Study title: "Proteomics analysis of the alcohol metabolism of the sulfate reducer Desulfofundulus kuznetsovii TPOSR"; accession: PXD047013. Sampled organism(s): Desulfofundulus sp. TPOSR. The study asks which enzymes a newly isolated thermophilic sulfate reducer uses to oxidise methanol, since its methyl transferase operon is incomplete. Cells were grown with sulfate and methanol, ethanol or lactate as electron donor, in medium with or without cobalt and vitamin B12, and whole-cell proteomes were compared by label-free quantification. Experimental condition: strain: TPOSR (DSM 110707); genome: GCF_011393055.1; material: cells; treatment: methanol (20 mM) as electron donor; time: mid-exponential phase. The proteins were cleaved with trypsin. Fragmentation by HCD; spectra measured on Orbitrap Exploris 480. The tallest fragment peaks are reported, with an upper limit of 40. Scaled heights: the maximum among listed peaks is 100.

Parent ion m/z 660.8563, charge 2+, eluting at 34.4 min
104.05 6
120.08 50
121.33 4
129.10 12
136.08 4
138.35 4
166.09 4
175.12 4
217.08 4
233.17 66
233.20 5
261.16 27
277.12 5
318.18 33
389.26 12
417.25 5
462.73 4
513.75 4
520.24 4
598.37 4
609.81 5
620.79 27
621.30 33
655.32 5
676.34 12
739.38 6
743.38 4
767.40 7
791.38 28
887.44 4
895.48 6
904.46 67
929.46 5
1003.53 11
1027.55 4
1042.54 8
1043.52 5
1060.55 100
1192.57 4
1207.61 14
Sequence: IFGLVDRPEQF (50%); alternatively IFGVLDRPEQF (45%)
These differ by one swap of neighbours.
Observed mass: 1319.698 Da
Fragment assignments (top candidate):
- 1060.55: y9
- 233.17: a2
- 120.08: imm(F)
- 318.18: b3
- 791.38: y6
- 261.16: b2
- 1207.61: y10
- 676.34: y5
- 1003.53: y8
- 1042.54: y9-H2O
- 417.25: FGLV internal
- 277.12: y2-NH3
- 1043.52: y9-NH3
- 520.24: y4
- 1027.55: b9
- 166.09: y1